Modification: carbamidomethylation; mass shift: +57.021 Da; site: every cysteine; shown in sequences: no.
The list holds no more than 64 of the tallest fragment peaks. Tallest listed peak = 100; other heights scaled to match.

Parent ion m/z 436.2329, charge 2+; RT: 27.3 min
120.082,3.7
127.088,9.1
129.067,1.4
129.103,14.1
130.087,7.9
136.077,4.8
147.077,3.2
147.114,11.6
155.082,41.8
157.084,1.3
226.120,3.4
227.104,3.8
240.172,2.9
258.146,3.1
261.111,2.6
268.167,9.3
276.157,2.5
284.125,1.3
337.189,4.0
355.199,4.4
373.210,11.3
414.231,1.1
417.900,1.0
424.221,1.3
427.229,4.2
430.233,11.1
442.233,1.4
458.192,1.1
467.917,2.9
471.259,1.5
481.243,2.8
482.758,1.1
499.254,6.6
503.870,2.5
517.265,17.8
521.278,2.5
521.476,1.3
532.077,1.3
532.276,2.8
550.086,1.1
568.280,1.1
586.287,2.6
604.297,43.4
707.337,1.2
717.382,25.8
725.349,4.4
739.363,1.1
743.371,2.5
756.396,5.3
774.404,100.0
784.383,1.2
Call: PGLSSGPEK (99%)
Elemental formula: C37H62N10O14 | Stretches of unproven order: none
Peak labels:
a2: 127.088
y1-H2O: 129.103
y1-NH3: 130.087
y1: 147.114
b2: 155.082
int(PE): 227.104
a3: 240.172
y2-H2O: 258.146
b3: 268.167
y2: 276.157
int(GPE): 284.125
b4-H2O: 337.189
b4: 355.199
y3: 373.210
b5-H2O: 424.221
prec-H2O^2: 427.229
y4: 430.233
b5: 442.233
a6: 471.259
b6-H2O: 481.243
b6: 499.254
y5: 517.265
y6-H2O: 586.287
y6: 604.297
b8-H2O: 707.337
y7: 717.382
b8: 725.349
y8-H2O: 756.396
y8: 774.404

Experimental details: The sample was sourced from Homo sapiens. The peptide ions were fragmented by HCD.